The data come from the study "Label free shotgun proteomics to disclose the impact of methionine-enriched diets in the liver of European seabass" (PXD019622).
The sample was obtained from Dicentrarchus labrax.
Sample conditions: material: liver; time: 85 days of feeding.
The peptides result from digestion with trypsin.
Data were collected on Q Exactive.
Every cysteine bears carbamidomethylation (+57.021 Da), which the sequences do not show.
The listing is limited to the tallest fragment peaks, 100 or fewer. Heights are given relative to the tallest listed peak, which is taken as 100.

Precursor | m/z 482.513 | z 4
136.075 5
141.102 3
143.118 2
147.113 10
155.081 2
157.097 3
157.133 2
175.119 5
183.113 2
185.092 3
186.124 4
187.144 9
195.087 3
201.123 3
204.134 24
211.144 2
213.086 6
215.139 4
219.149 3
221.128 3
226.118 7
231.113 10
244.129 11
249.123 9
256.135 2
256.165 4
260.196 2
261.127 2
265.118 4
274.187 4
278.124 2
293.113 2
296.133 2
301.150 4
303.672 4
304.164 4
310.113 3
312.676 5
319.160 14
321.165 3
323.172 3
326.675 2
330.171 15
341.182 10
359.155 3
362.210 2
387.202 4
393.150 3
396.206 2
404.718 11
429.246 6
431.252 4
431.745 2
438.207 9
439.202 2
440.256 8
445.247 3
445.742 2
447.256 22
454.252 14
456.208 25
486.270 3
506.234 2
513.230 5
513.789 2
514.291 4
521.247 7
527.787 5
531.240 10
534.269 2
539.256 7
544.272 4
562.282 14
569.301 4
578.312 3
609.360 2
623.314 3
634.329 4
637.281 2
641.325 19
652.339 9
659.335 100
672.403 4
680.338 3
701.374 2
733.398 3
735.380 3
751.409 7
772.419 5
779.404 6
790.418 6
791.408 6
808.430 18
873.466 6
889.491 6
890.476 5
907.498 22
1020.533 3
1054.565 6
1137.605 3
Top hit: KDGHTIVGVFTIPDKDGK
Match confidence: 99%
Also possible: none in contention
Modifications: none; Formula: C86H139N23O27; Calculated monoisotopic mass: 1926.0211 Da; Matched intensity: 81%; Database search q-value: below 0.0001; Source protein: formyltetrahydrofolate dehydrogenase (aldh1l1, A0A8C4HCS5); Protein positions: 64-81; Organism: Dicentrarchus labrax
Explained peaks: 147.11 y1, 157.10 VG internal, 185.09 PD-CO internal, 186.12 y2-H2O, 187.14 TI-CO internal, 195.09 GH internal, 204.13 y2, 211.14 IP internal, 213.09 PD internal, 215.14 TI internal, 221.13 FT-CO internal, 226.12 b2-H2O, 231.11 FT-H2O internal, 244.13 b2, 249.12 FT internal, 256.17 VGV internal, 261.13 b5-H2O++, 278.12 GHT-H2O internal, 296.13 GHT internal, 301.15 b3, 304.16 GVF internal, 310.11 DGH internal, 319.16 y3, 321.17 y6-H2O++, 326.68 b6++, 330.17 y6++, 341.18 PDK internal, 359.16 DKD internal, 396.21 b8-NH3++, 404.72 b8++, 429.25 y4-H2O, 438.21 b4, 445.25 b9-H2O++, 445.74 b9-NH3++, 447.26 y4, 454.25 b9++, 456.21 PDKD internal, 513.23 PDKDG internal, 521.25 b5-H2O, 527.79 b10++, 539.26 b5, 544.27 y5-H2O, 562.28 y5, 569.30 b11-H2O++, 578.31 b11++, 634.33 b6-H2O, 641.33 y6-H2O, 652.34 b6, 659.34 y6, 733.40 b7-H2O, 751.41 b7, 772.42 y7, 790.42 b8-H2O, 791.41 b8-NH3, 808.43 b8, 873.47 y8, 889.49 b9-H2O, 890.48 b9-NH3, 907.50 b9, 1020.53 y9, 1054.57 b10, 1137.61 b11-H2O